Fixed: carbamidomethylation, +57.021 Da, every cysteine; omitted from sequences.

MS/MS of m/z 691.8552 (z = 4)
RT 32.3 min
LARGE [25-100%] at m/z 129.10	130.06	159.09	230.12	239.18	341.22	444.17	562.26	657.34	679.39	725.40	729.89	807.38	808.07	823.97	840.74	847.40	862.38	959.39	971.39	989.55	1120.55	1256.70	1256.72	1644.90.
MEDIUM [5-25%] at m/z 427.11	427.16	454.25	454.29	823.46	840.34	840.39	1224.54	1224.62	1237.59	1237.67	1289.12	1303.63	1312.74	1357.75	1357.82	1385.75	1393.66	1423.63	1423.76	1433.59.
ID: GEQETSIDFIWTTPGINILHHEVK [90%]
Modified residues: none
Formula: C125H190N32O39
Error: +1.8 ppm
Explained intensity: 21%
Backbone bonds with an ion: 6 of 23
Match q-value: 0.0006
Interpreted peaks:
ion	m/z
y1-H2O+	129.10
b4+	444.17
y12++	679.39
y13++	729.89
y8+	989.55
y11+	1256.72
y12+	1357.75
y14+	1644.90

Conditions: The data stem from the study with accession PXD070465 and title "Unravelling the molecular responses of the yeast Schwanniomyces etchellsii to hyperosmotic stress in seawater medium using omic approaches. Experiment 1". The sample: organism: Schwanniomyces etchellsii; strain: CECT 11406; material: yeast cells. The digesting enzyme was trypsin. Recorded on TripleTOF 6600+.